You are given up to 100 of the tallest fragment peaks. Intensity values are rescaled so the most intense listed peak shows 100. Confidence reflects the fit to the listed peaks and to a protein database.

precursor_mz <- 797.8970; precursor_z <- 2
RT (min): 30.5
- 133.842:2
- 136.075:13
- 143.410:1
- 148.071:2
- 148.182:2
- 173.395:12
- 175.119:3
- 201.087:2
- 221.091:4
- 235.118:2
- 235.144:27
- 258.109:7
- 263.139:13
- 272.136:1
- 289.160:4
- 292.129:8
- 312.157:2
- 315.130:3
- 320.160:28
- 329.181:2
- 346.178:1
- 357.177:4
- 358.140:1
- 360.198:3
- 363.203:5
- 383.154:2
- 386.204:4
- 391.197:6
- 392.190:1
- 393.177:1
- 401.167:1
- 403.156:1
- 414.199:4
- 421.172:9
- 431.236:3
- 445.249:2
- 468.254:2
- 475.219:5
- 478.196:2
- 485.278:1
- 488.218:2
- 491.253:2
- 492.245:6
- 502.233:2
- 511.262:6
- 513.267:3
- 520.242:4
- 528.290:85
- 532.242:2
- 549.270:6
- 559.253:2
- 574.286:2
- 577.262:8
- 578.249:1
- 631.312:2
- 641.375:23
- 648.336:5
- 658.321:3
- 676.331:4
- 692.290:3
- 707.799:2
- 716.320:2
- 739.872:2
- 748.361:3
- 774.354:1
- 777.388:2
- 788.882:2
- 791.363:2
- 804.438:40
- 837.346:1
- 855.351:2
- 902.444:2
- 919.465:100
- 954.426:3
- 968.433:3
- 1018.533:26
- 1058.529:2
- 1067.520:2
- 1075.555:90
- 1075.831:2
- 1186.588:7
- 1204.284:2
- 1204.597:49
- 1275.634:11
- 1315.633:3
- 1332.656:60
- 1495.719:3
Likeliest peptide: VYGAEGVDYLPAANR
Match confidence: very strong
Other contenders: nothing close
PTMs: none; Theoretical neutral mass: 1593.7787 Da; Explained intensity: 88%; Cleavages seen: 14 of 14; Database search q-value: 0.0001; From protein: Formate--tetrahydrofolate ligase (fhs, A0A0D8FUQ0); Protein's organism: Ferrimicrobium acidiphilum; Measured neutral mass: 1593.779 Da; Residues the ladder does not order: none
Ions assigned:
- 175.119: y1
- 289.160: y2
- 360.198: y3
- 431.236: y4
- 528.290: y5
- 641.375: y6
- 804.438: y7
- 919.465: y8
- 1018.533: y9
- 1075.555: y10
- 1204.597: y11
- 1275.634: y12
- 1332.656: y13
- 1495.719: y14
- 748.361: y14^2+
- 263.139: b2
- 320.160: b3
- 391.197: b4
- 520.242: b5
- 577.262: b6
- 676.331: b7
- 791.363: b8
- 954.426: b9
- 272.136: y2-NH3
- 511.262: y5-NH3
- 902.444: y8-NH3
- 1058.529: y10-NH3
- 1186.588: y11-H2O
- 1315.633: y13-NH3
- 502.233: b5-H2O
- 559.253: b6-H2O
- 658.321: b7-H2O
- 235.144: a2
- 363.203: a4
- 492.245: a5
- 549.270: a6
- 648.336: a7
- 201.087: int(AE)
- 221.091: int(YG)
- 258.109: int(GAE)
- 292.129: int(YGA)
- 315.130: int(GAEG)
- 357.177: int(AEGV)
- 401.167: int(EGVD)
- 421.172: int(YGAE)
- 491.253: int(VDYL)
- 136.075: immonium Y

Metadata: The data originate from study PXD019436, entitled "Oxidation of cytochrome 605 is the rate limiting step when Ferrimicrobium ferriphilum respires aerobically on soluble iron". Species of origin: Ferrimicrobium acidiphilum DSM 19497. The sample: run type: fraction series; strain: DSM 19497; material: cells; fraction: basic reverse phase fraction 08. Digestion enzyme: trypsin. Tandem mass spectra were obtained on Orbitrap Fusion by means of HCD fragmentation.